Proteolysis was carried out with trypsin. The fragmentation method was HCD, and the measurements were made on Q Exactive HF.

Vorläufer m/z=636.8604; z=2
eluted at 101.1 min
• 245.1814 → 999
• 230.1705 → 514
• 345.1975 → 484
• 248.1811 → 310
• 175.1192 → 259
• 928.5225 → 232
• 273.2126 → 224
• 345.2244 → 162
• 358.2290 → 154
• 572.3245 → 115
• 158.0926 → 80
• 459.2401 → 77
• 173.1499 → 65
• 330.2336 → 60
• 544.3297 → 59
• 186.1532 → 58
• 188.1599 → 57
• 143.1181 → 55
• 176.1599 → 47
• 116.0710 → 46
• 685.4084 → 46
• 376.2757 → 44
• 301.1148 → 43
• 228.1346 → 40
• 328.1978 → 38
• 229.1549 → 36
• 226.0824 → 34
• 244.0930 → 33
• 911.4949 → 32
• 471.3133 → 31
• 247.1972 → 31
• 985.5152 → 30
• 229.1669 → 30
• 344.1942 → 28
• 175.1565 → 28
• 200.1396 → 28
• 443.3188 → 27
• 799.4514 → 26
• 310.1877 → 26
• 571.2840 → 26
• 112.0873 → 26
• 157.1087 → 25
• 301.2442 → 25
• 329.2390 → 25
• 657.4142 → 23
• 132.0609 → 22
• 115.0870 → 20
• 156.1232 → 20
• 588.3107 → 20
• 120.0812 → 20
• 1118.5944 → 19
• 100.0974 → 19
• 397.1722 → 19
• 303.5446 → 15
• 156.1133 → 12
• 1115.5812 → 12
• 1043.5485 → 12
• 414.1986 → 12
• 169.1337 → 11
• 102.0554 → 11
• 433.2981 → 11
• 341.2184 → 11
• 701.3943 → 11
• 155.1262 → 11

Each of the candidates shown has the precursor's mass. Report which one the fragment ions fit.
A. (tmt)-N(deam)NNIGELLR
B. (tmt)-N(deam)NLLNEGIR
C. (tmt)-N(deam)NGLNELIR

The peptide is (tmt)-N(deam)NLLNEGIR (B). Matches among the b and y ions: 5 for A, 11 for B and 5 for C.

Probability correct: 0.99
Ion assignments:
y(1) 175.12
y(3) 345.22
y(5) 588.31
y(6) 701.39
y(8) 928.52
b(1) 345.20
b(2) 459.24
b(3) 572.32
b(4) 685.41
b(5) 799.45
b(7) 985.52
y(1)-H2O 157.11
y(1)-NH3 158.09
y(3)-NH3 328.20
y(5)-NH3 571.28
y(8)-NH3 911.49
a(3) 544.33
a(4) 657.41
int. NEG 301.11
int. NLL 341.22
int. LNEG 414.20
immonium E 102.06
immonium R-NH3 112.09
intact tag 230.17